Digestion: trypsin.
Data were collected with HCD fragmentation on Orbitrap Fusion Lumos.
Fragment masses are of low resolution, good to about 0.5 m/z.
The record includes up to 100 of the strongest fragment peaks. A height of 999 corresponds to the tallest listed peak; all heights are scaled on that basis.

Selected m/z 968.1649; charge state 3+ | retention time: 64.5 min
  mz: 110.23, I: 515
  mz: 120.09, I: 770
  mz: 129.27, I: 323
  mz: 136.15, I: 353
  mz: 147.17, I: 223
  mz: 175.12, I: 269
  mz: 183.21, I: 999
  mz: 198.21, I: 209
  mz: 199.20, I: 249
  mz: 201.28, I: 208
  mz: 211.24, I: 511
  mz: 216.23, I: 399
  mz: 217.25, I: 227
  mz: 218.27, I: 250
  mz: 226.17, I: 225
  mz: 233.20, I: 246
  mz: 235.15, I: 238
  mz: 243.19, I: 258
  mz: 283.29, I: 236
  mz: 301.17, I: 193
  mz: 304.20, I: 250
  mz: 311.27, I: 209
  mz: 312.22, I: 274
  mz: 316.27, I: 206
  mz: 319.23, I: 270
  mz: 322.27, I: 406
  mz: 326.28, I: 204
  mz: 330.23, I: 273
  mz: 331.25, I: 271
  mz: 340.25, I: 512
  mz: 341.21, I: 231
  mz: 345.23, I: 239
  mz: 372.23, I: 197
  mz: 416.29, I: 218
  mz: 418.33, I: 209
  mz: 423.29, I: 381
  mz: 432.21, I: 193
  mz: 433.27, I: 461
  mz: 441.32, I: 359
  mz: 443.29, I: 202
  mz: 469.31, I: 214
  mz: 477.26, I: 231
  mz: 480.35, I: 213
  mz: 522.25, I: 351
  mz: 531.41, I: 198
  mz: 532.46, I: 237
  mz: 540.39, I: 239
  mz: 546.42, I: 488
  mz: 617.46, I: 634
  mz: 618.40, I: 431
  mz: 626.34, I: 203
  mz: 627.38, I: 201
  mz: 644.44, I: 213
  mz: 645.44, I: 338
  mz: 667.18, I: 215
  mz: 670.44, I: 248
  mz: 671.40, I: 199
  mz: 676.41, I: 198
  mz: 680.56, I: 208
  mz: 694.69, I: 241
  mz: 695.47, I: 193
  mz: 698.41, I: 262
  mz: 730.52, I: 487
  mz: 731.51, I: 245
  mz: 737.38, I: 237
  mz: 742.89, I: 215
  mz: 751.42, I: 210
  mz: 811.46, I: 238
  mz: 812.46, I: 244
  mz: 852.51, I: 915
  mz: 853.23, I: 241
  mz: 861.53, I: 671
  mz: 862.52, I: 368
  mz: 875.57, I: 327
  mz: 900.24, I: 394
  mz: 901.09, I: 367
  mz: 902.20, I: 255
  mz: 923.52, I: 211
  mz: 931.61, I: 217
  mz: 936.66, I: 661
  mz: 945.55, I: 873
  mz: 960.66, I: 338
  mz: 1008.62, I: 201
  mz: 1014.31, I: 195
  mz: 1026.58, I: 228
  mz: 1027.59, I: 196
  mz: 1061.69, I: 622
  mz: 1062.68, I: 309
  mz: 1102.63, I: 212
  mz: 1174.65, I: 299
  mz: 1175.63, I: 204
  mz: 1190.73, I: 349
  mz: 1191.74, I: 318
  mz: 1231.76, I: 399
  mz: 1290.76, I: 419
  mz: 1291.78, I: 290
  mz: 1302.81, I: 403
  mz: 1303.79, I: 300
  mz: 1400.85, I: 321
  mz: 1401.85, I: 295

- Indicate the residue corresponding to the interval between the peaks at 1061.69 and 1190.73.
  With a residue mass of 129.04, glutamate (E) matches the gap of 129.04.

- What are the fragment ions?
  - y1, 147.17
- y2, 218.27
- y3, 319.23
- y4, 433.27
- y5, 546.42
- y6, 617.46
- y7, 730.52
- y8, 861.53
- y9, 960.66
- y10, 1061.69
- y10 2+, 531.41
- y11, 1190.73
- y12, 1303.79
- y13, 1400.85
- b2, 235.15
- b4, 477.26
- b6, 645.44
- b8, 945.55
- b10, 1174.65
- b11 2+, 644.44
- y1-H2O, 129.27
- y4-NH3, 416.29
- b3-H2O, 345.23
- b13-H2O 2+, 742.89
- imm. H, 110.23
- imm. F, 120.09
- imm. Y, 136.15
- y7 isotope, 731.51
- y8 isotope, 862.52
- y10 isotope, 1062.68
- b10 isotope, 1175.63
- y11 isotope, 1191.74
- y13 isotope, 1401.85

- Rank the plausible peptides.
  FSQNPAYHTQLSQPIETVMLALNTAK (near certain, 99%)

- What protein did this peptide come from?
  Nickel-binding periplasmic protein (nikA, P33590), residues 254 to 279.